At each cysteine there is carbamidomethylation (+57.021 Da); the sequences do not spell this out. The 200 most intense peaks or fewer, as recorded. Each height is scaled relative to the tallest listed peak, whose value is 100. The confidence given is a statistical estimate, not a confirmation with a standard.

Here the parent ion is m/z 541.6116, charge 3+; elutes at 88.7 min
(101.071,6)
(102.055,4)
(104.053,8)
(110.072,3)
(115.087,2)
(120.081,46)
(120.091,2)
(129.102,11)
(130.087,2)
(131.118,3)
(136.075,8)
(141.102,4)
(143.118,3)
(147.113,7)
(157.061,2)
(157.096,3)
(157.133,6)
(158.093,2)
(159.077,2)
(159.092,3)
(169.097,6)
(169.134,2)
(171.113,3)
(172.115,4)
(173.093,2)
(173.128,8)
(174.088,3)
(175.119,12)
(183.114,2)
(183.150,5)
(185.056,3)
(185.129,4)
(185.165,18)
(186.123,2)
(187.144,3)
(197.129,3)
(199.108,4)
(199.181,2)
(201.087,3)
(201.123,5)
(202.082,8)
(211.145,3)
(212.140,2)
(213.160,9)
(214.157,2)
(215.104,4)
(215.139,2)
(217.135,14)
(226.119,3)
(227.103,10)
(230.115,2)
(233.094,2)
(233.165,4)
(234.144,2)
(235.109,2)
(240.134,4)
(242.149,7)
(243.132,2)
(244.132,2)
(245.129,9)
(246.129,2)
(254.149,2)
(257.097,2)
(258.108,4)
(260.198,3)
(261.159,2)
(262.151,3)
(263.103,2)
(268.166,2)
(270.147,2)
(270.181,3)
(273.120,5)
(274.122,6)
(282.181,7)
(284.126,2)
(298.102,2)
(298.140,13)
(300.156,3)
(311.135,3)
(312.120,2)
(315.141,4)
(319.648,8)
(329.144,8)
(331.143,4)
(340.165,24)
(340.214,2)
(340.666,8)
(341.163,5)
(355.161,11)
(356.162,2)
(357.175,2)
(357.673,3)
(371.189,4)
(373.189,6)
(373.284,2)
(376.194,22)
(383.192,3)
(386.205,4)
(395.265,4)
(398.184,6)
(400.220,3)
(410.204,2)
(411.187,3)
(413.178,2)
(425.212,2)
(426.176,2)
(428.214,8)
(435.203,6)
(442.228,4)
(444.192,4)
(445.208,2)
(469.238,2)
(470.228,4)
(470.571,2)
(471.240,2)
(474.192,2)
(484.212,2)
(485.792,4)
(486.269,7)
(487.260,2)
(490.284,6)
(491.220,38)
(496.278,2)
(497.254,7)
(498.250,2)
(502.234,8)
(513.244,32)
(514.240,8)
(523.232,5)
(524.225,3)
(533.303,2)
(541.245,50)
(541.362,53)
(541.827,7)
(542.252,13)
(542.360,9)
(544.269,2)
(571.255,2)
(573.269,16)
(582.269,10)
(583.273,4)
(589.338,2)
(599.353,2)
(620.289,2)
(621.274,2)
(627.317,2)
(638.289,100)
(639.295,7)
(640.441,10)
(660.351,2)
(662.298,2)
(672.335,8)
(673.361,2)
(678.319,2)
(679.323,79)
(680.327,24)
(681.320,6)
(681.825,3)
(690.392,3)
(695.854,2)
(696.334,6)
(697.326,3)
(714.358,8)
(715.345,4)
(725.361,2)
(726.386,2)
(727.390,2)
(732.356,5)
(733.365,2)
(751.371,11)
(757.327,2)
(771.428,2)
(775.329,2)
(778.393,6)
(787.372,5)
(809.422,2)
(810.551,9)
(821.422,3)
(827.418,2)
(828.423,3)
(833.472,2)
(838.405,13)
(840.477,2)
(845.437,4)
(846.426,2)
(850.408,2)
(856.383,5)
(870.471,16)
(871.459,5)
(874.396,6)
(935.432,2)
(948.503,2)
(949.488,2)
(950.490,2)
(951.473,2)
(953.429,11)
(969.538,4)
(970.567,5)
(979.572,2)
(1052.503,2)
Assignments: 102.06 (Imm-E) | 104.05 (Imm-M) | 120.08 (Imm-F) | 158.09 (y1-NH3) | 174.09 (a2) | 175.12 (y1) | 185.06 (b2-NH3) | 202.08 (b2) | 270.18 (internal GLV) | 273.12 (b3) | 340.17 (y5++) | 340.67 (y5++ 13C) | 386.21 (b4) | 435.20 (y3) | 469.24 (b5-H2O) | 470.23 (b5-NH3) | 582.27 (y4) | 583.27 (y4 13C) | 662.30 (y5-NH3) | 679.32 (y5) | 680.33 (y5 13C) | 732.36 (b8) | 733.37 (b8 13C) | 778.39 (y6) | 827.42 (b9-H2O) | 845.44 (b9) | 948.50 (y8)
Top candidate: NSALTSTGLVPFMER, 0.99
PTMs: none
Molecular formula: C70H115N19O23S
Monoisotopic mass: 1621.8134 Da
Precursor mass error: -0.3 ppm
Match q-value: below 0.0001
Observed mass: 1621.813 Da
Apparently also in the isolation window: MLQEAVDSLFDNSR [z=3] - 262.15 (y2) | 373.19 (b3) | 376.19 (y3) | 491.22 (y4) | 502.23 (b4) | 573.27 (b5) | 638.29 (y5) | 672.34 (b6) | 751.37 (y6) | 838.41 (y7) | 874.40 (b8) | 953.43 (y8) | 1052.50 (y9)

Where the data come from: enzyme=trypsin. Spectra were acquired by HCD fragmentation; the instrument was Orbitrap Exploris 480.